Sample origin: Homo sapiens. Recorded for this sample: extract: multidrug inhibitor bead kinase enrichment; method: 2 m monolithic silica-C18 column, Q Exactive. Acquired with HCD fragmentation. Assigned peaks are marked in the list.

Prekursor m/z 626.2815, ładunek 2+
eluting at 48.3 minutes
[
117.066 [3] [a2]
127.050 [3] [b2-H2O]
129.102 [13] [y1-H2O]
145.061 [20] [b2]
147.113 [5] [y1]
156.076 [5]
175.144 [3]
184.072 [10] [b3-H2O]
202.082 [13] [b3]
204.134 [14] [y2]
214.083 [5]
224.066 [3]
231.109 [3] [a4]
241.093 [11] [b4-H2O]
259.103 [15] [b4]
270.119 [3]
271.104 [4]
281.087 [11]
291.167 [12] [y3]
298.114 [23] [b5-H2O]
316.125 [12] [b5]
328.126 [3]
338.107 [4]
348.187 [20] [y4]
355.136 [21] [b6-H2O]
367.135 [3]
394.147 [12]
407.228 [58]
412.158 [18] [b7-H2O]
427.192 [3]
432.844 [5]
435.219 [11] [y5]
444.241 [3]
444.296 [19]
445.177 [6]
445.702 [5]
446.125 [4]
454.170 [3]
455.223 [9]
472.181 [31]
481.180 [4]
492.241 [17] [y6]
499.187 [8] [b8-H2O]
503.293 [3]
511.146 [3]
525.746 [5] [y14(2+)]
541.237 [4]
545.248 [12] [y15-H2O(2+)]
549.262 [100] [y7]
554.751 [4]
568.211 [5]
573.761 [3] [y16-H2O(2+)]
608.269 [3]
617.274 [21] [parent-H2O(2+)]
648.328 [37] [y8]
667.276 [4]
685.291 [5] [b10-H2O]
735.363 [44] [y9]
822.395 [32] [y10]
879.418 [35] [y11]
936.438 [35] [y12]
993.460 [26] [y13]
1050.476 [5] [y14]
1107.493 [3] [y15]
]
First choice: SGGGGGGSSVGGSGSGK (prob. 99%)
PTMs: none | Elemental formula: C46H78N18O23 | Calculated mass: 1250.5487 Da | Precursor mass error: -0.2 ppm | Bonds covered: 15 of 16 | Protein match: Loricrin (LORICRIN, P23490) | Observed mass: 1250.548 Da